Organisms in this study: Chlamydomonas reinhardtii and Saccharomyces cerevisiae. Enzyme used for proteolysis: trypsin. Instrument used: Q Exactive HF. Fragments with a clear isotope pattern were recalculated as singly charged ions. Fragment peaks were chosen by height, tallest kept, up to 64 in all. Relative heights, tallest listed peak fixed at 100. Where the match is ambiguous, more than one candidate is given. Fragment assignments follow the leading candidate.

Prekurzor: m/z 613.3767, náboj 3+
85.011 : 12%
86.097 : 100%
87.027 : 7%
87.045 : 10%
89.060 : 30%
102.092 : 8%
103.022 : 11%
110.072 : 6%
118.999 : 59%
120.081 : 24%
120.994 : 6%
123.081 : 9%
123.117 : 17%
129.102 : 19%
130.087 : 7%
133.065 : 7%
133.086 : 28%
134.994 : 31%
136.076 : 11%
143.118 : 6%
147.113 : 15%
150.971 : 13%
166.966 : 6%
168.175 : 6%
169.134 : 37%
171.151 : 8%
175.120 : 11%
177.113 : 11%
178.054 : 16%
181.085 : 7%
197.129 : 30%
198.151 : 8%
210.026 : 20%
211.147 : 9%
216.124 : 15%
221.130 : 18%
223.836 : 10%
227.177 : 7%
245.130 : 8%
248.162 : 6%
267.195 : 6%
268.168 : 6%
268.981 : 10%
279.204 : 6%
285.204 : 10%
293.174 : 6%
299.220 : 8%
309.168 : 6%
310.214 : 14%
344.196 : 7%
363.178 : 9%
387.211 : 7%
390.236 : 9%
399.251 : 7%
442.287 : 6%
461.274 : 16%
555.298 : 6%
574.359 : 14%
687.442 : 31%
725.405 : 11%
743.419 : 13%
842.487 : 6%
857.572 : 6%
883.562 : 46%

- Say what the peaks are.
  y1 147.11 | y2 248.16 | y4 390.24 | y5 461.27 | y6 574.36 | y7 687.44 | y9 883.56 | y9(2+) 442.29 | b8 743.42 | b9 842.49 | y1-H2O 129.10 | y1-NH3 130.09 | b6-H2O 555.30 | b8-H2O 725.41 | a2 221.13 | int PVA 268.17 | int VLP 310.21 | imm(L/I) 86.10 | imm(F) 120.08

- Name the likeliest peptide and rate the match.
  TFGPVALGVLPVILAAATK
Certainty: firm

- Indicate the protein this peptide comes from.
  Uncharacterized protein YNR040W (YNR040W, P53736, Saccharomyces cerevisiae), residues 89 to 107.

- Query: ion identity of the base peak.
  m/z: 86.097 | Ion: imm(L/I) | Description: the immonium ion of leucine or isoleucine